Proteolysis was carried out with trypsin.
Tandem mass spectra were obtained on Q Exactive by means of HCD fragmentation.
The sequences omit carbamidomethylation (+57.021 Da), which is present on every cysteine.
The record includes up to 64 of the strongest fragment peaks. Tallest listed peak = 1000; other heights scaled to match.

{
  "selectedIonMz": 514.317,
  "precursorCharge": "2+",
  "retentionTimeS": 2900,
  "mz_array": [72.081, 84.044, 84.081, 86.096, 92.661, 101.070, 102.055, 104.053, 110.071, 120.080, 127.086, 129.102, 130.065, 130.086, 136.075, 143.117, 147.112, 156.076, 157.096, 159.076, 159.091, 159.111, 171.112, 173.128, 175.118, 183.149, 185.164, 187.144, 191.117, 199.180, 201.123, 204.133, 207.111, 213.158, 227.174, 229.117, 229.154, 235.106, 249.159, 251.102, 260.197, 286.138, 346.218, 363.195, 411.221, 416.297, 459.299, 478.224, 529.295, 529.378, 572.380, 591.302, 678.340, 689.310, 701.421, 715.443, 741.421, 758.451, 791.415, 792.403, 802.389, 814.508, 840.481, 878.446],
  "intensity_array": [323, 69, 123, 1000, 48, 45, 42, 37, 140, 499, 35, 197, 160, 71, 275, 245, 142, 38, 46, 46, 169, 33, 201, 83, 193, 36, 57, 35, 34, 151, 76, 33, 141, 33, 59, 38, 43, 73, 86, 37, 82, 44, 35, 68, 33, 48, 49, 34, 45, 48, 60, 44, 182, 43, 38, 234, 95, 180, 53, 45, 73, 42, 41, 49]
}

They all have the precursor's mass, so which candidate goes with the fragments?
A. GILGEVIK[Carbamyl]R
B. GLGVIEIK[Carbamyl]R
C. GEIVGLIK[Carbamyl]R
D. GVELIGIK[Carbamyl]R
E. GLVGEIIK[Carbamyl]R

Answer E: GLVGEIIK[Carbamyl]R. The counts of b and y ions that match are 4 for A, 5 for B, 4 for C, 5 for D and 7 for E.

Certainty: 0.90
Peak labels: imm V 72.081 | imm E-H2O 84.044 | imm L/I 86.096 | imm E 102.055 | a(2) 143.117 | b(2) 171.112 | y(1) 175.118 | VGE internal 286.138 | y(2) 346.218 | y(3) 459.299 | y(4) 572.380 | y(5) 701.421 | y(6)-NH3 741.421 | y(6) 758.451 | y(7)-NH3 840.481